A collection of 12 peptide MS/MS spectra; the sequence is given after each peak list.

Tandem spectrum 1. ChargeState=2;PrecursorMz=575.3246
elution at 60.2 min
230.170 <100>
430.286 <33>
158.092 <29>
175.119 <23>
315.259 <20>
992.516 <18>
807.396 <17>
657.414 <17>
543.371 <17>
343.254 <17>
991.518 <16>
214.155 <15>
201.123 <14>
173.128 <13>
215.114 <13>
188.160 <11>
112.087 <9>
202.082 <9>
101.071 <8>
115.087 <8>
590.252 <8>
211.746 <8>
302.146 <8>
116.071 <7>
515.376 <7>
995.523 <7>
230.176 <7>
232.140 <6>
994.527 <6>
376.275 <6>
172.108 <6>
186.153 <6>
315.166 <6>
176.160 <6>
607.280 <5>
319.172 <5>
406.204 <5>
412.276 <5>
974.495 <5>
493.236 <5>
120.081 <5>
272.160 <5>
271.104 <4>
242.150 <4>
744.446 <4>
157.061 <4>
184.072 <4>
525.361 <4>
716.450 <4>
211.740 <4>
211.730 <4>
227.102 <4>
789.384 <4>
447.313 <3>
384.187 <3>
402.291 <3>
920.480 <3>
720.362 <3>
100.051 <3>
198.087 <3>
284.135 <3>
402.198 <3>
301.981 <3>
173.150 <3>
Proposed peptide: [+229.1629]-ISINSSSGR
Confidence in the match: 99%
Fragment matches:
112.09 → imm. R-NH3
158.09 → y1-NH3
173.13 → int SI-CO
175.12 → y1
184.07 → int NS-H2O
201.12 → int SI
202.08 → int NS
215.11 → y2-NH3
230.17 → intact tag
232.14 → y2
302.15 → y3-NH3
315.17 → int SIN
315.26 → a1
319.17 → y3
343.25 → b1
402.20 → int SINS
402.29 → a2
406.20 → y4
412.28 → b2-H2O
430.29 → b2
493.24 → y5
515.38 → a3
525.36 → b3-H2O
543.37 → b3
590.25 → y6-NH3
607.28 → y6
657.41 → b4
716.45 → a5
720.36 → y7
744.45 → b5
789.38 → y8-H2O
807.40 → y8

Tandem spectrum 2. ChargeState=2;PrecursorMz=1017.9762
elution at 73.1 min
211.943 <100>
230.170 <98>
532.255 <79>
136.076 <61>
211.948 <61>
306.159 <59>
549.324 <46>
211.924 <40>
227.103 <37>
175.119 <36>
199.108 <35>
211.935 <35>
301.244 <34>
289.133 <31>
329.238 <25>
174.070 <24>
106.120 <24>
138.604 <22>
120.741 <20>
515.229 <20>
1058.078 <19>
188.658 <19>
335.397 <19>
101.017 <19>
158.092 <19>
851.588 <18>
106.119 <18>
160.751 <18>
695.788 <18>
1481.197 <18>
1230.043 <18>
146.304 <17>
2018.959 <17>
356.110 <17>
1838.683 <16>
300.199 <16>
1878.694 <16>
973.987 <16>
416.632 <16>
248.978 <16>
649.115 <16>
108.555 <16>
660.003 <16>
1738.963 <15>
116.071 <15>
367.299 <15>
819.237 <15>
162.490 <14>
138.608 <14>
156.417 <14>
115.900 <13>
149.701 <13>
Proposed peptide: [+229.1629]-VGYYVNNDYADPEMR
Confidence in the match: 90%
Fragment matches:
136.08 → imm. Y
158.09 → y1-NH3
175.12 → y1
230.17 → intact tag
289.13 → y2-NH3
301.24 → a1
306.16 → y2
329.24 → b1
515.23 → y4-NH3
532.26 → y4
549.32 → b3

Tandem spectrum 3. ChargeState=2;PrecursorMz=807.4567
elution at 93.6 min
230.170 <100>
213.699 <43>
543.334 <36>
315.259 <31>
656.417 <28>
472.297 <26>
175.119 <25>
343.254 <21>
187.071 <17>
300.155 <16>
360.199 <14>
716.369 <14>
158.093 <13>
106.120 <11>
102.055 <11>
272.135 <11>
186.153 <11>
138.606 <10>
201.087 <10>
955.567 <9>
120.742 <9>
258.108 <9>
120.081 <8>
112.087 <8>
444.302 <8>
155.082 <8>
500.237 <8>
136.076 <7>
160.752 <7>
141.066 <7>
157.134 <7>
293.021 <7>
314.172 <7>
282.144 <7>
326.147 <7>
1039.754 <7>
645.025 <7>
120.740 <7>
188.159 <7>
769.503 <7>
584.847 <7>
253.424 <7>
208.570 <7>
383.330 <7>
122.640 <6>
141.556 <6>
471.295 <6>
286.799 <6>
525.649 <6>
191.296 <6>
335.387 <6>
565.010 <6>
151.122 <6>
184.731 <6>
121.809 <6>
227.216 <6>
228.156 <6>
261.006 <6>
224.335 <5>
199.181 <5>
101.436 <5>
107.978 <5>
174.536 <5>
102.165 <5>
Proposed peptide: [+229.1629]-IEALLEGLGEANR
Confidence in the match: 99%
Fragment matches:
102.06 → imm. E
112.09 → imm. R-NH3
158.09 → y1-NH3
175.12 → y1
230.17 → intact tag
258.11 → int GEA
272.14 → y2-NH3
282.14 → int LEG-H2O
300.16 → int LEG
314.17 → int EAL
315.26 → a1
343.25 → b1
360.20 → y3
444.30 → a2
472.30 → b2
543.33 → b3
656.42 → b4
716.37 → y7
769.50 → b5
955.57 → b7

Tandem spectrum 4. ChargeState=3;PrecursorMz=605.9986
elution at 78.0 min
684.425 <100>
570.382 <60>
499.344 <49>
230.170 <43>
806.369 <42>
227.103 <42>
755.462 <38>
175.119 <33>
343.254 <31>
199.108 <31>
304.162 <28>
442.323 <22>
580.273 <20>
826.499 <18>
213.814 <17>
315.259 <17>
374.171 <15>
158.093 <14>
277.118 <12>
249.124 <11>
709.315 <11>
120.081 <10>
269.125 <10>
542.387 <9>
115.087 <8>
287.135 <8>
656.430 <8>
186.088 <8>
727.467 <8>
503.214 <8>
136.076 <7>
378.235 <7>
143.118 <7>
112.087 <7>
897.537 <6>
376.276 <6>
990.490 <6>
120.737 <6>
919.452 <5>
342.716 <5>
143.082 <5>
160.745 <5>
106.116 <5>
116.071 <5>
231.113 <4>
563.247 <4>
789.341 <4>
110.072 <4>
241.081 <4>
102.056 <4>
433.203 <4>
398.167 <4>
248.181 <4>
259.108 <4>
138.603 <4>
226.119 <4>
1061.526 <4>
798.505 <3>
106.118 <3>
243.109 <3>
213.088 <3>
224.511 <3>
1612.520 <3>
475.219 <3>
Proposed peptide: [+229.1629]-IVGANAAALPEFEER
Confidence in the match: 99%
Fragment matches:
102.06 → imm. E
112.09 → imm. R-NH3
115.09 → int AA-CO
120.08 → imm. F
143.08 → int AA
158.09 → y1-NH3
175.12 → y1
186.09 → int AN
199.11 → int PE-CO
227.10 → int PE
230.17 → intact tag
243.11 → int GAN
249.12 → int EF-CO
259.11 → int EF-H2O
277.12 → int EF
287.14 → y2-NH3
304.16 → y2
315.26 → a1
343.25 → b1
374.17 → int PEF
433.20 → y3
442.32 → b2
499.34 → b3
503.21 → int PEFE
542.39 → a4
563.25 → y4-NH3
570.38 → b4
580.27 → y4
656.43 → a5
684.43 → b5
709.32 → y5
727.47 → a6
755.46 → b6
789.34 → y6-NH3
798.51 → a7
806.37 → y6
826.50 → b7
897.54 → b8
919.45 → y7
990.49 → y8
1061.53 → y9

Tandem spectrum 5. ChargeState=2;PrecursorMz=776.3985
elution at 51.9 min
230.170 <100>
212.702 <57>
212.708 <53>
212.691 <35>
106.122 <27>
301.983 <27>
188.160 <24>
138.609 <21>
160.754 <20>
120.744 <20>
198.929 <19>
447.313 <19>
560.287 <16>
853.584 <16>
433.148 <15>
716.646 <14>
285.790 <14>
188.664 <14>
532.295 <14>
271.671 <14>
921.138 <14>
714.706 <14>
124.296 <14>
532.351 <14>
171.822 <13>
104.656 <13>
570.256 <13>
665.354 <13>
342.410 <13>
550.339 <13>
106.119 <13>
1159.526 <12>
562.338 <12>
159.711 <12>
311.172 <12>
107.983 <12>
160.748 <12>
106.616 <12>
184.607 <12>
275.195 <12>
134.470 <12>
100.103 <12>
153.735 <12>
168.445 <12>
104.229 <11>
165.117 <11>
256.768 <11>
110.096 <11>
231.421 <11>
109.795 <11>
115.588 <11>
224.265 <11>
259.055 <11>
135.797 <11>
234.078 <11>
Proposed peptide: [+229.1629]-SNETEAEDAK[+229.1629]
Confidence in the match: 90%
Fragment matches:
230.17 → intact tag
447.31 → y2
532.30 → a3
560.29 → b3
562.34 → y3

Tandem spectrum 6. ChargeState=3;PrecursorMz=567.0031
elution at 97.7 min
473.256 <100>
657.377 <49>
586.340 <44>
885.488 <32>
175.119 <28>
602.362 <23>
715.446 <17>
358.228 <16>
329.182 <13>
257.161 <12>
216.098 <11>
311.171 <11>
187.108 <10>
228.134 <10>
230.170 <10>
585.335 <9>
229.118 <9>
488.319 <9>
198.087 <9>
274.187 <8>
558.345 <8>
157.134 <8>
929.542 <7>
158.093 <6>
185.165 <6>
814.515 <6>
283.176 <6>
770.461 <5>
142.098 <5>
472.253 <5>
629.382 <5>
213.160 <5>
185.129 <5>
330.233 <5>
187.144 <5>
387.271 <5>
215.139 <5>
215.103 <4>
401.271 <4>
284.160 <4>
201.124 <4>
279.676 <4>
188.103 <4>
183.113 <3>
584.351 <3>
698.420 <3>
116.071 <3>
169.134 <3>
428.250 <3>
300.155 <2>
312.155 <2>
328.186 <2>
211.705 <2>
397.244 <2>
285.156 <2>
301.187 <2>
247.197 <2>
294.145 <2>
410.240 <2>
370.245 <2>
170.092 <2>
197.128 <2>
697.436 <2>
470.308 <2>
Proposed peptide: [+229.1629]-QDIALDVLNTIVR
Confidence in the match: 99%
Fragment matches:
157.13 → int IA-CO
158.09 → y1-NH3
175.12 → y1
185.13 → int IA
185.17 → int VL-CO
187.11 → int DV-CO
187.14 → int TI-CO
188.10 → int NT-CO
197.13 → int TI-H2O
198.09 → int NT-H2O
201.12 → int DI-CO
213.16 → int VL
215.10 → int DV
215.14 → int TI
216.10 → int NT
228.13 → int LN
229.12 → int DI
230.17 → intact tag
257.16 → y2-NH3
274.19 → y2
300.16 → int DIA
311.17 → int LNT-H2O
328.19 → int LDV
329.18 → int LNT
330.23 → a1
358.23 → b1
370.25 → y3-NH3
387.27 → y3
428.25 → int VLNT
470.31 → y4-H2O
473.26 → b2
488.32 → y4
558.35 → a3
584.35 → y5-H2O
585.34 → y5-NH3
586.34 → b3
602.36 → y5
629.38 → a4
657.38 → b4
697.44 → y6-H2O
698.42 → y6-NH3
715.45 → y6
770.46 → b5
814.52 → y7
885.49 → b6
929.54 → y8

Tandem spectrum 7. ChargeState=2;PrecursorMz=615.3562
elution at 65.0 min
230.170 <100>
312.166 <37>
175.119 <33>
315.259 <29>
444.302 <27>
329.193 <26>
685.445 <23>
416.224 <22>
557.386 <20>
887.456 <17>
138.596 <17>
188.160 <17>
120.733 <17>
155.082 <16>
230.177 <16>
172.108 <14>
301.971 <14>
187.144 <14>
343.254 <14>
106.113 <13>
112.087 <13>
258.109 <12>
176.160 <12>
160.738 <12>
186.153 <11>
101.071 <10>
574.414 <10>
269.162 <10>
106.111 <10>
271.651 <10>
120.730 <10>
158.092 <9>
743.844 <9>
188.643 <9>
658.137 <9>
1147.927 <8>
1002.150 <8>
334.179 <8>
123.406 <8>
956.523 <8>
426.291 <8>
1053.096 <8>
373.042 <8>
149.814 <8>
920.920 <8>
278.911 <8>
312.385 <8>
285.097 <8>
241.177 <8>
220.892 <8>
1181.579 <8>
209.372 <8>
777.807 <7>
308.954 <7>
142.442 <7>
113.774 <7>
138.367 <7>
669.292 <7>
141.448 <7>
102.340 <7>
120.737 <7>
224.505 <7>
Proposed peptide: [+229.1629]-ITLQESPGR
Confidence in the match: 99%
Fragment matches:
101.07 → imm. Q
112.09 → imm. R-NH3
158.09 → y1-NH3
175.12 → y1
230.17 → intact tag
312.17 → y3-NH3
315.26 → a1
329.19 → y3
343.25 → b1
416.22 → y4
426.29 → b2-H2O
444.30 → b2
557.39 → b3
685.45 → b4
887.46 → y8

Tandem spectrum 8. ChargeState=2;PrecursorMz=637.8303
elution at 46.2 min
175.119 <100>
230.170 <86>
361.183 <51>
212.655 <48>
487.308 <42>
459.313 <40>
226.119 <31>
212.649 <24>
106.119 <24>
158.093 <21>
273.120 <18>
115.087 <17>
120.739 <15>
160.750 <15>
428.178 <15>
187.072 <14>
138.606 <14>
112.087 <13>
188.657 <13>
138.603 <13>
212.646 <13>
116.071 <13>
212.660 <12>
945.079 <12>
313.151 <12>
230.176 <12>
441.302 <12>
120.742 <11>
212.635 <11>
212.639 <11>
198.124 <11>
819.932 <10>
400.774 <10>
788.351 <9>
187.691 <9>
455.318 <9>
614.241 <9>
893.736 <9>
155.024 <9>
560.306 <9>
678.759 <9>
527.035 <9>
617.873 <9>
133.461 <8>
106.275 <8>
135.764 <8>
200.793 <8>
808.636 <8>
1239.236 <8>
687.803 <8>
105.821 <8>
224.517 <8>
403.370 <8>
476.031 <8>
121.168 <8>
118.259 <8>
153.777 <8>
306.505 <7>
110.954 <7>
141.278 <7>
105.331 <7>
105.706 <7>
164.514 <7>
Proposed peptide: [+42.0106]-SK[+229.1629]PQSDADR
Confidence in the match: 90%
Fragment matches:
112.09 → imm. R-NH3
158.09 → y1-NH3
175.12 → y1
230.17 → intact tag
273.12 → y2-NH3
313.15 → int PQS
361.18 → y3
428.18 → int PQSD
459.31 → a2
487.31 → b2
614.24 → int PQSDAD
788.35 → y7

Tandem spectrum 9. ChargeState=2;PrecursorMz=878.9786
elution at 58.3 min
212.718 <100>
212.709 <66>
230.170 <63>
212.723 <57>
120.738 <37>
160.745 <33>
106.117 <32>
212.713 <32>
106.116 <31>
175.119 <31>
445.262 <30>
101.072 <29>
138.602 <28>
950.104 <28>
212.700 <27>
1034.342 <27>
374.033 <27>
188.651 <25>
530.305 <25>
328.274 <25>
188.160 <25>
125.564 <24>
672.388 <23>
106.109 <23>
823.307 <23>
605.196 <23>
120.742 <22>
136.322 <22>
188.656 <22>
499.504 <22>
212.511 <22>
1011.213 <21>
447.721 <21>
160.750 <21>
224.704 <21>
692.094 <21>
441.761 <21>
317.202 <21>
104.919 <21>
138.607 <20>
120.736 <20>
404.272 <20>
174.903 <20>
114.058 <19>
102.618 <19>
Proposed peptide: [+229.1629]-SQVQAQQLDQVQR
Confidence in the match: 90%
Fragment matches:
101.07 → imm. Q
175.12 → y1
230.17 → intact tag
317.20 → b1
445.26 → b2
530.31 → y4
672.39 → b4

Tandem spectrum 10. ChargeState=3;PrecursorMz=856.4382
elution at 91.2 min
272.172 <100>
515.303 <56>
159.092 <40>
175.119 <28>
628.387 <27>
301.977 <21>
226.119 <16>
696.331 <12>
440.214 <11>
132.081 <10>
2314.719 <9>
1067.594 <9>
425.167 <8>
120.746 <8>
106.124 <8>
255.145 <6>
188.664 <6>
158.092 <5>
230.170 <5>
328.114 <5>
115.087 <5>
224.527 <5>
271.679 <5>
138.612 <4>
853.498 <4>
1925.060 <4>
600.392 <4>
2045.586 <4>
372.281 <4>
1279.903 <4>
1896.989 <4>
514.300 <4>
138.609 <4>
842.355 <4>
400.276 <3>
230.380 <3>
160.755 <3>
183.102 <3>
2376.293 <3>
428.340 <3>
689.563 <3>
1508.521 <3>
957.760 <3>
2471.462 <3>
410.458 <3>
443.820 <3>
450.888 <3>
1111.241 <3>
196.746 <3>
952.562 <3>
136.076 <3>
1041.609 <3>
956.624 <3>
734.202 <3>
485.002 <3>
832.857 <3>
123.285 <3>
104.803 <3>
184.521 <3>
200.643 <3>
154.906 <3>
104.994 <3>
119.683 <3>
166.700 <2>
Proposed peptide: [+229.1629]-GLDIPQVDWIVQYDPPDDPR
Confidence in the match: 90%
Fragment matches:
136.08 → imm. Y
158.09 → y1-NH3
159.09 → imm. W
175.12 → y1
226.12 → int PQ
230.17 → intact tag
255.15 → y2-NH3
272.17 → y2
328.11 → int PDD
372.28 → a2
400.28 → b2
425.17 → int DPPD
440.21 → int PQVD
515.30 → b3
600.39 → a4
628.39 → b4
696.33 → y6
853.50 → b6
952.56 → b7
1067.59 → b8

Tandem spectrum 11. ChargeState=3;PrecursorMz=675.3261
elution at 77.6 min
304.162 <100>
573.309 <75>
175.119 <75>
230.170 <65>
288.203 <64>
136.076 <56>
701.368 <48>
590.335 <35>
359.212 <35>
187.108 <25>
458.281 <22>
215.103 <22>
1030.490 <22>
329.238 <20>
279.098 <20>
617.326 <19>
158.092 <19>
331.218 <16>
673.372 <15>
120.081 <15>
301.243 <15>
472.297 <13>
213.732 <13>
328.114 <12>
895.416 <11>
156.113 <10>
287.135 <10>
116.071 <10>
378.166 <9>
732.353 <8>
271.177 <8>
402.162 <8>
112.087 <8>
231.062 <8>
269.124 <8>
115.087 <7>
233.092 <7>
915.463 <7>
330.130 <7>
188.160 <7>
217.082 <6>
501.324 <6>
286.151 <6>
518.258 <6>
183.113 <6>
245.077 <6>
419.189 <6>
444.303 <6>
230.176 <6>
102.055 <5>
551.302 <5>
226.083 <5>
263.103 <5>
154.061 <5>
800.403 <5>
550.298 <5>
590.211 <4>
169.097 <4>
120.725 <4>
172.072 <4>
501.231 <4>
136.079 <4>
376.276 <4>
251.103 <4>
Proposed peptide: [+229.1629]-VEDQVDDVYDVVDER
Confidence in the match: 99%
Fragment matches:
102.06 → imm. E
112.09 → imm. R-NH3
136.08 → imm. Y
158.09 → y1-NH3
175.12 → y1
187.11 → int VD-CO
215.10 → int VD
217.08 → int ED-CO
230.17 → intact tag
231.06 → int DD
245.08 → int ED
251.10 → int YD-CO
279.10 → int YD
286.15 → y2-H2O
287.14 → y2-NH3
301.24 → a1
304.16 → y2
329.24 → b1
330.13 → int VDD
378.17 → int DVY
402.16 → y3-NH3
419.19 → y3
458.28 → b2
501.23 → y4-NH3
518.26 → y4
573.31 → b3
617.33 → y5
673.37 → a4
701.37 → b4
732.35 → y6
895.42 → y7
915.46 → b6
1030.49 → b7

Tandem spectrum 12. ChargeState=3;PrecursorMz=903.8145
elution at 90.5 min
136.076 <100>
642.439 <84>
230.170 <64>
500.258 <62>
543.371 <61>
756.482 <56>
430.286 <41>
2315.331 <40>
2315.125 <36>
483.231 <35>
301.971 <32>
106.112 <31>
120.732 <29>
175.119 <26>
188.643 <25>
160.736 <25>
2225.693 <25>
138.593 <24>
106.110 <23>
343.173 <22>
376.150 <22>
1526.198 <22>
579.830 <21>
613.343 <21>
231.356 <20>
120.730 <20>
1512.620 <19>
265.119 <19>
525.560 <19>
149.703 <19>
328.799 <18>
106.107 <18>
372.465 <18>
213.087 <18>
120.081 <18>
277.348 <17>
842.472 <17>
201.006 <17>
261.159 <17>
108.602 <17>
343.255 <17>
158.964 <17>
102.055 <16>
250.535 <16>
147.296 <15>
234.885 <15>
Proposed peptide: [+229.1629]-ISIVNENYETVYETLVLPNNR
Confidence in the match: 90%
Fragment matches:
102.06 → imm. E
136.08 → imm. Y
175.12 → y1
230.17 → intact tag
343.26 → b1
430.29 → b2
483.23 → y4-NH3
500.26 → y4
543.37 → b3
613.34 → y5
642.44 → b4
756.48 → b5

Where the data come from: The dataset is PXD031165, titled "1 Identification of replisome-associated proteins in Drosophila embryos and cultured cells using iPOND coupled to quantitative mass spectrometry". The sample was sourced from Drosophila melanogaster. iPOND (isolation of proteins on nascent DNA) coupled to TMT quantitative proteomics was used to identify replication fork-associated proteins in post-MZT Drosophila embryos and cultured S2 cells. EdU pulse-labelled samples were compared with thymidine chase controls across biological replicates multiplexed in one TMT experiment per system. Proteins were digested with trypsin. Fragmentation was done with HCD.